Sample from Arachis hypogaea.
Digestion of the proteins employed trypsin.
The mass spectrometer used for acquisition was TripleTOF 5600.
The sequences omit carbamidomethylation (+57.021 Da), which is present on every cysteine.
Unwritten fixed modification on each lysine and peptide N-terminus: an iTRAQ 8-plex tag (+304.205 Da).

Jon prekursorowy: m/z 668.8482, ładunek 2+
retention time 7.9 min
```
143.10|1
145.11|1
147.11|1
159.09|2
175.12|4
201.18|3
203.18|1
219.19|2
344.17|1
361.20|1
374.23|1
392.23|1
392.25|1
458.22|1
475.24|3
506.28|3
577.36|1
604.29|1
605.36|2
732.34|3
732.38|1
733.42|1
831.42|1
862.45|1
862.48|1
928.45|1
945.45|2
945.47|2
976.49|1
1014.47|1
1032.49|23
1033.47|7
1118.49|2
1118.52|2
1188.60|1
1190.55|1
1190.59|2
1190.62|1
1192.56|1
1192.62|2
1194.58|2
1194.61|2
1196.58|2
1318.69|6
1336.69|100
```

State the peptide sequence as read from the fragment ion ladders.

The precursor's neutral mass is 1335.682 Da, given m/z 668.8482 and charge 2+.

We read the y series from the C-terminus, starting from water plus a proton (19.018):
y1 175.12: +156.10 = R
y2 361.20: +186.08 = W
y3 475.24: +114.04 = N
y4 604.29: +129.05 = E
y5 732.34: +128.05 = Q
y6 831.42: +99.08 = V
y7 945.45: +114.03 = N
Gap from the last y ion to MH+: 391.24 = S with the terminal +304.21

b ions read from the N-terminal end; the starting point is a proton (1.007):
b1 392.25: +391.24 = S with the terminal +304.21
b2 506.28: +114.03 = N
b3 605.36: +99.08 = V
b4 733.42: +128.06 = Q
b5 862.45: +129.03 = E
b6 976.49: +114.04 = N
From: last b ion; to: whole peptide (MH+ - H2O); difference: 342.19 = tentatively R + W, order unknown

The match is SNVQENWR (calculated mass 1335.684 Da).

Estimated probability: 99%
Peak assignments:
* 159.09 = W immonium
* 175.12 = y1
* 344.17 = y2-NH3
* 361.20 = y2
* 392.25 = b1
* 458.22 = y3-NH3
* 475.24 = y3
* 506.28 = b2
* 577.36 = a3
* 604.29 = y4
* 605.36 = b3
* 732.34 = y5
* 733.42 = b4
* 831.42 = y6
* 862.45 = b5
* 928.45 = y7-NH3
* 945.45 = y7
* 976.49 = b6
* 1336.69 = p